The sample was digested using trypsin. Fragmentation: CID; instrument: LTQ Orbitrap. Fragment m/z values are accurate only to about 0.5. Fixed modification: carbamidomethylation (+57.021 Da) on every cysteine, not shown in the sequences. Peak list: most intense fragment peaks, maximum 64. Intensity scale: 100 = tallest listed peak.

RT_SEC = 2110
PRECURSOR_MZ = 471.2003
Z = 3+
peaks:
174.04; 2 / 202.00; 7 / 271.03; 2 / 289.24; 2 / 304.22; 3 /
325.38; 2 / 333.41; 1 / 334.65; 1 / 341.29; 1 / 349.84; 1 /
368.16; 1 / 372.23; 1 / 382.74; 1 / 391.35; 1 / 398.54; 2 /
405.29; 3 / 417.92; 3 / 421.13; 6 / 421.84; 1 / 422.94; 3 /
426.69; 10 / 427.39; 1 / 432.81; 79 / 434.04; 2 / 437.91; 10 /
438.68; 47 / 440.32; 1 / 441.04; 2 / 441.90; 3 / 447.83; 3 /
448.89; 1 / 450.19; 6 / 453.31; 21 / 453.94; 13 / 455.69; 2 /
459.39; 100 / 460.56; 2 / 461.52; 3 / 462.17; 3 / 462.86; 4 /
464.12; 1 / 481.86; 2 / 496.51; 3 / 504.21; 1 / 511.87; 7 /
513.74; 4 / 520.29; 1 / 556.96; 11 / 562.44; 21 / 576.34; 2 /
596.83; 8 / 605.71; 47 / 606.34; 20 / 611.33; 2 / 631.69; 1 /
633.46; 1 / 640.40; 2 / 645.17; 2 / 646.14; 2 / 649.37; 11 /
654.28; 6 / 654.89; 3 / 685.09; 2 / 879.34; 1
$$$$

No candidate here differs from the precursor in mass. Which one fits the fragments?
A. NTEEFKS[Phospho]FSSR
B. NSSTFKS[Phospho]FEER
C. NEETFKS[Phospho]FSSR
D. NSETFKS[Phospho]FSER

Answer: B
b and y ions with a match: 2 for A, 10 for B, 3 for C and 6 for D.

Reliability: confident
Peak identities: 605.71 [y9++] | 438.68 [precursor-H3PO4+++] | 562.44 [y8++] | 649.37 [y10++ or y5-H3PO4] | 556.96 [y9-H3PO4++] | 596.83 [y9-H2O++] | 511.87 [y7++] | 202.00 [b2] | 462.86 [y7-H3PO4++] | 304.22 [y2] | 640.40 [y10-H2O++]